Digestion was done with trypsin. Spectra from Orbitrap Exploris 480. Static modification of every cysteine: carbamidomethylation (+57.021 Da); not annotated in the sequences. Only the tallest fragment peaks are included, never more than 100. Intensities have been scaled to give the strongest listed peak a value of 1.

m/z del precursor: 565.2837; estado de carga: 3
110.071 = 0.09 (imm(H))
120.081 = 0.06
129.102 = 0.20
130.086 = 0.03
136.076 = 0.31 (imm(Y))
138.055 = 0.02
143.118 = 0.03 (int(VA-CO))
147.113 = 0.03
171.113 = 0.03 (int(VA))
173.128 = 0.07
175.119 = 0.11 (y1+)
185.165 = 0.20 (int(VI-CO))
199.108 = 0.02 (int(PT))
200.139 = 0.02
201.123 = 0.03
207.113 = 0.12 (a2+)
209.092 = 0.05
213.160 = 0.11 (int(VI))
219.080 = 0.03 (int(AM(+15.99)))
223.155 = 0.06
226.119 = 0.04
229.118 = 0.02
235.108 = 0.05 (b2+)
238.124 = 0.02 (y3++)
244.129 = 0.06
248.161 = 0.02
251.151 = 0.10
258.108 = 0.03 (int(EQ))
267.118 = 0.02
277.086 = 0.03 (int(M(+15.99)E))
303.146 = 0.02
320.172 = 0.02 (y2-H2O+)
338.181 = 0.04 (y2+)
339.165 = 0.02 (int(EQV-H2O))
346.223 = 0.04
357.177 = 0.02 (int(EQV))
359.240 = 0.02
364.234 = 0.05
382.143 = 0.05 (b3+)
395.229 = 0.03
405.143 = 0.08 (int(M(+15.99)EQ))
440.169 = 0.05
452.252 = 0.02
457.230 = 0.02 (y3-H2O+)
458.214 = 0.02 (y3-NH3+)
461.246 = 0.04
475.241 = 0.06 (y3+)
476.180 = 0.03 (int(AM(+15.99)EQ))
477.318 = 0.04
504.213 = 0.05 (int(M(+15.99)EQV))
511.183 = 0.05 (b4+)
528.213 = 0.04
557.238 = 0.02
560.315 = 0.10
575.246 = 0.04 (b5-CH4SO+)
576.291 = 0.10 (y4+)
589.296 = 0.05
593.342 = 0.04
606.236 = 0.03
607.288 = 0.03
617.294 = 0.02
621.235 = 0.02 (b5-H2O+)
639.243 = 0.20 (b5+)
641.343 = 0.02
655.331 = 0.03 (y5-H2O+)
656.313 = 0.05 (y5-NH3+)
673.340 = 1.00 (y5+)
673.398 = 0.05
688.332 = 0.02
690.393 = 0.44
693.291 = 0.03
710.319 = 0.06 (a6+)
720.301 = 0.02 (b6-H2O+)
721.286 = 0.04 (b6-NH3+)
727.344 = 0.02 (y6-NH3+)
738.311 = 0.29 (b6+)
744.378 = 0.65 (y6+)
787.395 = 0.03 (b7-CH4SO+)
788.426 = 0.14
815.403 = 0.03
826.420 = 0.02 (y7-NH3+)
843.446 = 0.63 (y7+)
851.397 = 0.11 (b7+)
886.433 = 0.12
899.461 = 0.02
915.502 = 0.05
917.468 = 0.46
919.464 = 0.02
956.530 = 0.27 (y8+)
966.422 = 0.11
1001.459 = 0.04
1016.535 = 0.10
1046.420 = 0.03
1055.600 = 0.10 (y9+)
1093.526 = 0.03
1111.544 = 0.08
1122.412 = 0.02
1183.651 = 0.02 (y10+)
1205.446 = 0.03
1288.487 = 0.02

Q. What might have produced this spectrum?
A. YAM(+15.99)EQVIVAPTHYR
How sure: near certain, 99%

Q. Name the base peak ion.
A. The identity of the m/z 673.340 peak is y5+: the last 5 residues (PTHYR), charge 1+.

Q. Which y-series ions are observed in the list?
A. y1, y2, y3, y4, y5, y6, y7, y8, y9 and y10.

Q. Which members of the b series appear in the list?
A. b2, b3, b4, b5, b6 and b7.